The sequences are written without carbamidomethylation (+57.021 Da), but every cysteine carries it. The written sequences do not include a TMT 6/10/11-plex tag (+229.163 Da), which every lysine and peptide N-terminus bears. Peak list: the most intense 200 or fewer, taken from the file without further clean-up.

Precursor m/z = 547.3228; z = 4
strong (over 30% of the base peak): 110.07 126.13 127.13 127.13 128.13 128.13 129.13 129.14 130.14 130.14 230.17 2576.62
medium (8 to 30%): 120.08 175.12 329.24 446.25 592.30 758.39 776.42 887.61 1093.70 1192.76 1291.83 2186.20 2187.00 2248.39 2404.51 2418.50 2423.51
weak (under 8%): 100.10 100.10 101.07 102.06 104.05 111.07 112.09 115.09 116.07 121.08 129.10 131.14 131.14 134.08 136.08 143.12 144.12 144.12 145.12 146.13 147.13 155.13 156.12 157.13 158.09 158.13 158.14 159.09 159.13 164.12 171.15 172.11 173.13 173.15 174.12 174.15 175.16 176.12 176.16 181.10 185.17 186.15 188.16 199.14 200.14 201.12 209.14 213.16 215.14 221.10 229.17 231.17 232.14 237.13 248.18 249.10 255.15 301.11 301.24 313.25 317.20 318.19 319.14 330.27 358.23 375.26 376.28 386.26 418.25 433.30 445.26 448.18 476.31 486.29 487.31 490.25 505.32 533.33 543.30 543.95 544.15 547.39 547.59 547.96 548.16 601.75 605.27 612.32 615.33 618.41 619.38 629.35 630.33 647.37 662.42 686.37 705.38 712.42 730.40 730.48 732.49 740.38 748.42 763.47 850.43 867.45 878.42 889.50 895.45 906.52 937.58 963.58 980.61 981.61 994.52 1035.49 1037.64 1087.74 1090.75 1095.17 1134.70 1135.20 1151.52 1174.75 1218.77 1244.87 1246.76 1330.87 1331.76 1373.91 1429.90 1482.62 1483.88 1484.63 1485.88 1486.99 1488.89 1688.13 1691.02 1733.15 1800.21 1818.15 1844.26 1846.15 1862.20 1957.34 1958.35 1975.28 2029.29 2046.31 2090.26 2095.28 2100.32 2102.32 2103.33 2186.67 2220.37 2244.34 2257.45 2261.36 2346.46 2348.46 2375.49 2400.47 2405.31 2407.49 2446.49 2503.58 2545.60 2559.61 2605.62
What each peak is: 175.12 y1, 980.61 y6, 1093.70 y7, 1192.76 y8, 1291.83 y9, 317.20 b1, 446.25 b2, 543.30 b3, 630.33 b4, 758.39 b5, 895.45 b6, 994.52 b7, 158.09 y1-NH3, 662.42 y3-NH3, 763.47 y4-NH3, 963.58 y6-NH3, 1174.75 y8-H2O, 612.32 b4-H2O, 740.38 b5-H2O, 878.42 b6-NH3, 418.25 a2, 730.40 a5, 867.45 a6, 101.07 imm(Q), 102.06 imm(E), 110.07 imm(H), 112.09 imm(R-NH3), 120.08 imm(F), 230.17 whole tag, 126.13 tag reporter, 127.13 tag reporter, 127.13 tag reporter, 128.13 tag reporter, 128.13 tag reporter, 129.13 tag reporter, 129.14 tag reporter, 130.14 tag reporter, 130.14 tag reporter, 131.14 tag reporter, 131.14 tag reporter, 111.07 imm(H) iso1, 121.08 imm(F) iso1, 176.12 y1 iso1, 231.17 whole tag iso1, 981.61 y6 iso1
First choice: SEPSQHVVLSLTFKR
Conf.: 99%
Mods: only the fixed ones
Formula: C93[13C]8H166N24[15N]2O27
Mass error: -0.2 ppm
Protein match: Selenocysteine-specific elongation factor (EEFSEC, P57772)
Stretches of unproven order: S10-K14

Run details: Sampled organism(s): Homo sapiens. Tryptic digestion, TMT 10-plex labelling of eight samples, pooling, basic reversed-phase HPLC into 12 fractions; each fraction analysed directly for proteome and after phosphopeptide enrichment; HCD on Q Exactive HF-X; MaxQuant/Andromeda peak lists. Conditions of this sample: strain: iPSC line with NKX2-1 GFP and SFTPC tdTomato reporters; material: iPSC-derived alveolar epithelial type 2 cells; genotype: doxycycline-inducible KRAS G12D in AAVS1; extract: whole proteome; tmt mix: doxycycline vs vehicle. Digestion was done with trypsin. Mass spectrometer: Q Exactive HF-X. Where isotope peaks gave a fragment's charge, it was converted to its singly charged m/z.